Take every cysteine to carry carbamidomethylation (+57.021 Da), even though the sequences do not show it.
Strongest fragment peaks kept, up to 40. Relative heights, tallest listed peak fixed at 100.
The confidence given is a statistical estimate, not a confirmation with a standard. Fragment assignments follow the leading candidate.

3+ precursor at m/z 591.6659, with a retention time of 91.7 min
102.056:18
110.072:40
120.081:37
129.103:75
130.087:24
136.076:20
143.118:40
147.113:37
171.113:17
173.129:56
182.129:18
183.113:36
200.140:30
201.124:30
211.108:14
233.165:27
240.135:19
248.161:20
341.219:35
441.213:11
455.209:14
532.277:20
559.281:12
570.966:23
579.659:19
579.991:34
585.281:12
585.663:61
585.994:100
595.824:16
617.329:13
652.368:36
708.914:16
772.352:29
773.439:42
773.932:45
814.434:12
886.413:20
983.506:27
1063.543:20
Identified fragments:
  147.113 y1+ +K
  248.161 y2+ +T
  595.824 y9++
  652.368 y10++ +L
  708.914 y11++ +I
  773.439 y12++ +E
  129.103 y1-H2O+
  130.087 y1-NH3+
  211.108 b2-NH3+
  617.329 b10-NH3++
  200.140 a2+
  585.663 precursor-H2O+++
  585.994 precursor-NH3+++
  341.219 internal-ILN
  102.056 immonium E
  110.072 immonium H
  120.081 immonium F
  136.076 immonium Y
Interpretation: QVEILNRYPHFKTK (90%)
PTMs: none | Elemental formula: C82H129N23O21 | Calculated monoisotopic mass: 1771.9733 Da | Precursor mass error: +1.4 ppm | Bond coverage: 6 of 13 | Protein: Epoxide hydrolase 1 (EPHX1, P07099) | Protein's organism: Homo sapiens | Residues whose order the peaks leave open: Q1-V2, N6-K12

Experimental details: Derived from Homo sapiens. The digest was prepared with trypsin. Fragmentation method: HCD.